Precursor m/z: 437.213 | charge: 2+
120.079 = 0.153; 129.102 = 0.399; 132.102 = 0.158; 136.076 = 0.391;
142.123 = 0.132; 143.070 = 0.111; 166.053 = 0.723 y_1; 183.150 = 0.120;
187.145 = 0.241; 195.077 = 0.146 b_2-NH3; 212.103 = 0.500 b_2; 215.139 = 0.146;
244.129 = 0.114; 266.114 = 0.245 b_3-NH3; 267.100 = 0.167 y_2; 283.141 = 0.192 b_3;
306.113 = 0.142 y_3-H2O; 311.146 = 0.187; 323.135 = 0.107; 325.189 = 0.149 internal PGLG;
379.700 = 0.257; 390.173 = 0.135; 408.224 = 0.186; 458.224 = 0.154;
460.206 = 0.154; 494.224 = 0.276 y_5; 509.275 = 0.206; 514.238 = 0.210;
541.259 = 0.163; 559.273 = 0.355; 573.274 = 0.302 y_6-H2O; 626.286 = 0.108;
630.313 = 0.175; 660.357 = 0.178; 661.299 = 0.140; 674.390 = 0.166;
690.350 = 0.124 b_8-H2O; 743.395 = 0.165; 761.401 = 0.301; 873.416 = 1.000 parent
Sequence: NPAPGLGTM[+15.9949]
Confidence: almost certain
Modified residues: oxidation on M9; Backbone bonds with an ion: 5 of 8; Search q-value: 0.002; Protein match: Pogo transposable element with ZNF domain (POGZ, Q7Z3K3); Protein positions: 112-120; Taxon: Homo sapiens; Neutral mass: 872.411 Da; Order not shown by the fragments: N1-P2, G5-G7

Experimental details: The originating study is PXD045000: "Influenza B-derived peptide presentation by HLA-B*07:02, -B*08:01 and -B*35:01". Taxon: Homo sapiens. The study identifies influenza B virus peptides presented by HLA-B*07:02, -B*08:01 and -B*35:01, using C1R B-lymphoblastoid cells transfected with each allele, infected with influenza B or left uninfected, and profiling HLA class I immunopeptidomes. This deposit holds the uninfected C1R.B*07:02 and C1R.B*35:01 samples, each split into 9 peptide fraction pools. Cryomilled cell lysis, HLA-I immunoaffinity purification with W6/32, acid elution, RP-HPLC fractionation pooled into 9 pools, iRT peptides spiked; DDA LC-MS/MS on Q Exactive Plus. The sample: strain: C1R.B*35:01; material: B-lymphoblastoid cells; genotype: transfected with HLA-B*35:01; treatment: uninfected; extract: HLA class I peptides immunopurified with W6/32 antibody; fraction: pool 3. No enzymatic digestion preceded the measurement of these peptides.